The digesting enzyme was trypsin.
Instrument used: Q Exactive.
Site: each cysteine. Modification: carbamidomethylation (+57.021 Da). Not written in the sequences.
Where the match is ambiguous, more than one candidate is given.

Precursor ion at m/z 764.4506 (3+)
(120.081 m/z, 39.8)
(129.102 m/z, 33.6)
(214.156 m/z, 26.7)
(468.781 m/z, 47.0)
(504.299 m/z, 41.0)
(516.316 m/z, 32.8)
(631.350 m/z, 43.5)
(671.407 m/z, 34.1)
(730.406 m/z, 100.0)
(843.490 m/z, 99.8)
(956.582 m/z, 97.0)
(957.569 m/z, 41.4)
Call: QIINSGPIIASQLLLVDEVIR
Est. probability: 90%
Molecular formula: C103H179N27O31
Monoisotopic mass: 2290.3260 Da
Mass error: +1.7 ppm
Intensity explained: 63%
Backbone bonds with an ion: 5 of 20
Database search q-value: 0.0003
Fragment assignments: 516.316 = y4; 631.350 = y5; 730.406 = y6; 843.490 = y7; 956.582 = y8; 214.156 = a2